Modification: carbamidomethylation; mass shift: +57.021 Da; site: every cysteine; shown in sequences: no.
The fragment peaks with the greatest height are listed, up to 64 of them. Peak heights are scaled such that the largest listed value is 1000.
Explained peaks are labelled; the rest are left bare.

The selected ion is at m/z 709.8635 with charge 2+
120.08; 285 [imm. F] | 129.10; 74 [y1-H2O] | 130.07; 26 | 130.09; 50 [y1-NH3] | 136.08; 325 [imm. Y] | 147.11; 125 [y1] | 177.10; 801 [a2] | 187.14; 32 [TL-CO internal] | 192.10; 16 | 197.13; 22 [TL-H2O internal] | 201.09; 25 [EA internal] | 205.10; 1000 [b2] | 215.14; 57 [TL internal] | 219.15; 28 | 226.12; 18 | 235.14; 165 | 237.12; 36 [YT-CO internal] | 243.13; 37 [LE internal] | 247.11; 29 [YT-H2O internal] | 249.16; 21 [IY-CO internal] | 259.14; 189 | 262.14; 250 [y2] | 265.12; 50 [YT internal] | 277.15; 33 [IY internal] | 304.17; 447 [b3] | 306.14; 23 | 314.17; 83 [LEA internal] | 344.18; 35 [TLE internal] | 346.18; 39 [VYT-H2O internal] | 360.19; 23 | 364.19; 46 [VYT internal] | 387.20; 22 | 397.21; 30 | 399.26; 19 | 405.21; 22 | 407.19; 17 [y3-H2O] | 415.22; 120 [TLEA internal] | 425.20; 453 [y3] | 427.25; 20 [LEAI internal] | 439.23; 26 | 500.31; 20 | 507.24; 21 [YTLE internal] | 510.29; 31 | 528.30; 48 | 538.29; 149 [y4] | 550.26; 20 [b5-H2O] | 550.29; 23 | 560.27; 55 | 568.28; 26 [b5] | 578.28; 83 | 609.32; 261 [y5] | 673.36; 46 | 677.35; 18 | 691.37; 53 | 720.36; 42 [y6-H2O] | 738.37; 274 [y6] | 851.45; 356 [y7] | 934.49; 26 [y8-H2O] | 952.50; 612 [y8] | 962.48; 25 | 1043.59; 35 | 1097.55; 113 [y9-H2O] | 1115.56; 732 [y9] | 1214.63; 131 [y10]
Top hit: GFVYTLEAIYDK (confidence 0.99)
Modifications: none; Chemical formula: C68H99N13O20; Theoretical neutral mass: 1417.7129 Da; Intensity explained: 87%; Bond coverage: 10 of 11; Observed mass: 1417.712 Da

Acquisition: The sample was prepared from Nicotiana benthamiana. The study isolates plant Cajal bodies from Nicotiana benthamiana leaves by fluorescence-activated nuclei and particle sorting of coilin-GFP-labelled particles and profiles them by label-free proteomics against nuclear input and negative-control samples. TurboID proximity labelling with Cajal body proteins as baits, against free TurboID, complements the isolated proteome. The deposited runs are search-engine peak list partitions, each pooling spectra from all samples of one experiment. Sample conditions: material: leaf; extract: streptavidin-enriched biotinylated proteins; treatment: biotin labelling; method: Q Exactive HF, top7; pooled peak list. Digestion: trypsin. Fragment m/z values are singly charged equivalents where a charge could be assigned, and as recorded otherwise.